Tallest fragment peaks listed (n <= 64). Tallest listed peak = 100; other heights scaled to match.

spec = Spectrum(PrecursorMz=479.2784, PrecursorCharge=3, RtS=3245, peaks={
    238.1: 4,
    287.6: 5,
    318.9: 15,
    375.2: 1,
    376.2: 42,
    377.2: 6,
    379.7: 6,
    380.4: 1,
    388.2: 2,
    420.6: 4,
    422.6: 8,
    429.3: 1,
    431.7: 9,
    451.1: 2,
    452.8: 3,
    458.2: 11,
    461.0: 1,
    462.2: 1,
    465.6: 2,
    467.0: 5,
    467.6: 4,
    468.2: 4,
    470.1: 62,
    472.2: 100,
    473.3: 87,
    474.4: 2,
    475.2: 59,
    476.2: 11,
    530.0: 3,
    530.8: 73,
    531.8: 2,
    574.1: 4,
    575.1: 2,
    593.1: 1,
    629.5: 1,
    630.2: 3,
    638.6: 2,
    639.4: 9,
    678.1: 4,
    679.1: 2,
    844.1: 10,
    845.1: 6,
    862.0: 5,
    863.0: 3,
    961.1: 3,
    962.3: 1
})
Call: (+229.16)-EGFDPSVVK(+229.16) [fairly confident]
Chemical formula: C60[13C]8H108N12[15N]2O19
Calculated monoisotopic mass: 1434.8124 Da
Precursor mass error: +0.7 ppm
Bonds covered: 4 of 8
Neutral mass: 1434.813 Da
Order not fixed by the main ion series: E1-D4, P5-S6
Peak labels:
* 238.1 = y2++
* 287.6 = y3++
* 376.2 = y1
* 377.2 = y1 isotope
* 422.6 = b6-H2O++
* 431.7 = b6++
* 458.2 = y2-NH3
* 472.2 = b7-H2O++
* 475.2 = y2
* 476.2 = y2 isotope
* 530.8 = b8++
* 574.1 = y3
* 575.1 = y3 isotope
* 678.1 = b4
* 679.1 = b4 isotope
* 844.1 = b6-H2O
* 845.1 = b6-H2O isotope
* 862.0 = b6
* 863.0 = b6 isotope
* 961.1 = b7
* 962.3 = b7 isotope

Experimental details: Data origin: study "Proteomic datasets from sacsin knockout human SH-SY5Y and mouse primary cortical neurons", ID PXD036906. Sampled organism(s): Mus musculus. Digested with trypsin. The method of fragmentation was CID. The fragment scans are low resolution (about ±0.5 m/z).